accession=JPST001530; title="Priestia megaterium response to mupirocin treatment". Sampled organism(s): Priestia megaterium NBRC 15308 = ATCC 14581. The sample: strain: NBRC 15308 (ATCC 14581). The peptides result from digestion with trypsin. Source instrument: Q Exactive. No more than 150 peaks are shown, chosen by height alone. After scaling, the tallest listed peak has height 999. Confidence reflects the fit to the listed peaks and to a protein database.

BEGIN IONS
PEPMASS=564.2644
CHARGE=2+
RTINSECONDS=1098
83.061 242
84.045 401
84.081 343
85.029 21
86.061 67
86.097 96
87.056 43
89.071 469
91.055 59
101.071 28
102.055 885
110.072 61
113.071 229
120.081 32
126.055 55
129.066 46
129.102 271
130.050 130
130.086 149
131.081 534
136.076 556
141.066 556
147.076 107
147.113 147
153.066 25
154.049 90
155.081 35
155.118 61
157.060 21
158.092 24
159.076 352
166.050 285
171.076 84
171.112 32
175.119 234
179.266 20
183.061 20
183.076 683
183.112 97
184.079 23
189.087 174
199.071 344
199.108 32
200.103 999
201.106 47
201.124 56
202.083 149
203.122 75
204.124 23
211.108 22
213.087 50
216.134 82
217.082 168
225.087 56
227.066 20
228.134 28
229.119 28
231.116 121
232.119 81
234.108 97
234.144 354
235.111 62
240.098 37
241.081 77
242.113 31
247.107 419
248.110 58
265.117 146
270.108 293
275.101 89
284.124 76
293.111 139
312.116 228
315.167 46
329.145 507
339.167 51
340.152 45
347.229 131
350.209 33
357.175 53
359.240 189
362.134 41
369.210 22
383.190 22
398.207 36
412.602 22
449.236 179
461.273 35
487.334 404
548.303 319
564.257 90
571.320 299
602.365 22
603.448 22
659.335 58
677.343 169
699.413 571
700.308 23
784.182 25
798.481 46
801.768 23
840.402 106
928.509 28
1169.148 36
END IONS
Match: ASEYESNLSK
Certainty: secure, 99%
Chemical formula: C47H74N12O20
Mass error: +0.0 ppm
Intensity explained: 37%
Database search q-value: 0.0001
From protein: Basic membrane family protein (BG04_1048, A0A0B6AST6)
Organism: Priestia megaterium
Peak assignments:
y(1) +K: 147.11
y(2) +S: 234.14
y(3) +L: 347.23
y(4) +N: 461.27
y(5) +S: 548.30
y(6) +E: 677.34
y(7) +Y: 840.40
b(2) +AS: 159.08
y(1)-H2O: 129.10
y(1)-NH3: 130.09
y(2)-H2O: 216.13
y(6)-H2O: 659.34
b(2)-H2O: 141.07
b(3)-H2O: 270.11
a(2): 131.08
int SNL: 315.17
imm. E-H2O: 84.05
imm. K-NH3: 84.08
imm. L/I: 86.10
imm. N: 87.06
imm. E: 102.06
imm. Y: 136.08
Likely interfering peptide: AQEVPDAIRK [z=2] - b(2) 200.10, b(3) 329.15, y(4) 487.33, y(5) 602.37, y(6) 699.41, y(7) 798.48